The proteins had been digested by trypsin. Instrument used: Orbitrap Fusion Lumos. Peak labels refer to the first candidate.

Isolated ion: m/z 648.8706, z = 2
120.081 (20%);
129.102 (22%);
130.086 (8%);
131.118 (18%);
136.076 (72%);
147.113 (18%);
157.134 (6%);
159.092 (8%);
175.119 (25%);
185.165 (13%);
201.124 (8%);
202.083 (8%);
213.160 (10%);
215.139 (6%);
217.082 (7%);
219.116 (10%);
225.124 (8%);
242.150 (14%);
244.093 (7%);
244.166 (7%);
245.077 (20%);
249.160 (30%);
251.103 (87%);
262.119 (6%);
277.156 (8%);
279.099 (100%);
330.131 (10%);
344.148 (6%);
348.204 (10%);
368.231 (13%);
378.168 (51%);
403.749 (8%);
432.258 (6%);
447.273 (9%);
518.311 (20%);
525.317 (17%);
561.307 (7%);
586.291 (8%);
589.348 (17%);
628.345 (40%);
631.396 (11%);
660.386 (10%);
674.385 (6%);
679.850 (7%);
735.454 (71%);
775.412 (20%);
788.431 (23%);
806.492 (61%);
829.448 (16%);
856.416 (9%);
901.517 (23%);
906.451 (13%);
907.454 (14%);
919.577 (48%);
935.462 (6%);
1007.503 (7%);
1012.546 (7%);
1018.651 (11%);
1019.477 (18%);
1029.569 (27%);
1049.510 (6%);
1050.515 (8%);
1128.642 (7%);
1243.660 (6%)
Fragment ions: 129.102 is y1-H2O, 130.086 is y1-NH3, 136.076 is imm Y, 147.113 is y1, 185.165 is int VI-CO, 201.124 is y2-NH3, 213.160 is int VI, 242.150 is int VAA, 251.103 is a2, 279.099 is b2, 348.204 is int PLH, 368.231 is y7++, 378.168 is b3, 403.749 is y8++, 447.273 is int PLHV, 518.311 is int PLHVA, 525.317 is y5, 589.348 is int PLHVAA, 735.454 is y7, 806.492 is y8, 919.577 is y9, 1018.651 is y10
Candidates:
1) N(deam)YVIAPLHVAAK (high)
Mods: deamidation on N1
Precursor error: +2.2 ppm
Explained intensity: 57%
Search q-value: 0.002
Measured neutral mass: 1295.727 Da
Residues the ladder does not order: N1-Y2, P6-L7, H8-A11